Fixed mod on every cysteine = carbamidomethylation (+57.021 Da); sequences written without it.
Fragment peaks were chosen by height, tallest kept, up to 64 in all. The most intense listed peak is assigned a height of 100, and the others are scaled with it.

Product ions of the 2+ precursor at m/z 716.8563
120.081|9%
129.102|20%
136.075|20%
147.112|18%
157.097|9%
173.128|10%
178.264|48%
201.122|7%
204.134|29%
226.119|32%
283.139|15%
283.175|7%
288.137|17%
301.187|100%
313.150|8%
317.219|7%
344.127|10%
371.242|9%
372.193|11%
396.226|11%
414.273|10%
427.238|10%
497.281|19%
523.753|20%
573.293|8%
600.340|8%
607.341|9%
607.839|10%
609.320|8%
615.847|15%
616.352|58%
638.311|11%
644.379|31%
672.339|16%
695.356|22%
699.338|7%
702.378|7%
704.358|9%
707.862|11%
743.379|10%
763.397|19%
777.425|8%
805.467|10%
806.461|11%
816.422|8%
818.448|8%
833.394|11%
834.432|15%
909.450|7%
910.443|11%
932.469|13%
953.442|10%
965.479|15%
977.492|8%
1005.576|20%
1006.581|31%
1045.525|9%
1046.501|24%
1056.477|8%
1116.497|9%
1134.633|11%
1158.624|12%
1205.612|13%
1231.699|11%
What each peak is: y1+ = 147.112, y2+ = 204.134, y3+ = 317.219, y5+ = 609.320, y7+ = 909.450, y8+ = 1046.501, y8++ = 523.753, y9++ = 573.293, b1+ = 157.097, b2+ = 288.137, b5+ = 638.311, b7+ = 953.442, b8+ = 1116.497, a1+ = 129.102, precursor-H2O++ = 707.862, imm. Y = 136.075
Putative peptide: (carb)-LMVHNWEYLGK, favoured
Observed mass: 1431.698 Da

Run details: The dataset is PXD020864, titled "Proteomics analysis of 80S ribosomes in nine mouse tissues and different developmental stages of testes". Species of origin: Mus musculus. The peptides result from digestion with trypsin. Measured on Orbitrap Fusion Lumos (HCD).